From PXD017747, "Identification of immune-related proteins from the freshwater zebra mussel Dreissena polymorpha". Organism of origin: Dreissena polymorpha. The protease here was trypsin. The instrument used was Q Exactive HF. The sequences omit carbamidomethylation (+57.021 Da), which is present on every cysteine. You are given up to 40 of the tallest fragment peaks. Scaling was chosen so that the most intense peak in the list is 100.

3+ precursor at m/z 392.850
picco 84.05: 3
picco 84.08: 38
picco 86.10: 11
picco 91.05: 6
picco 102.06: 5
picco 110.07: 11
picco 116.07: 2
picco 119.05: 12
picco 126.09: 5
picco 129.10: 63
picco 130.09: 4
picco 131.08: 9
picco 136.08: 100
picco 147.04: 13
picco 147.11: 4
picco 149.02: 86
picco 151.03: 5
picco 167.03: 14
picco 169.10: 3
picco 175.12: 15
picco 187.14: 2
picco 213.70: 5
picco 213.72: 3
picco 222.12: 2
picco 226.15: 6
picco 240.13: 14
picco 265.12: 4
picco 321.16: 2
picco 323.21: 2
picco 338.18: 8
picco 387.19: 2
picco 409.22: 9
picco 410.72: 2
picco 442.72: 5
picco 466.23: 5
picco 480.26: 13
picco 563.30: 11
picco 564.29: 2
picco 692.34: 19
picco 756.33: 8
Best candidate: YEKEM(+15.99)AAYR
P(correct): 0.99
Alternative assignments: none
PTMs: oxidation on M5 | Monoisotopic mass: 1175.5281 Da | Cleavages seen: 6 of 8 | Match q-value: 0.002 | Observed mass: 1175.528 Da
What each peak is:
175.12 → y(1)
338.18 → y(2)
409.22 → y(3)
480.26 → y(4)
756.33 → y(6)
442.72 → y(7)++
321.16 → y(2)-NH3
563.30 → y(5)-CH4SO
692.34 → y(6)-CH4SO
410.72 → y(7)-CH4SO++
265.12 → a(2)
387.19 → internal EKE
84.05 → Imm-E-H2O
84.08 → Imm-K-NH3
102.06 → Imm-E
136.08 → Imm-Y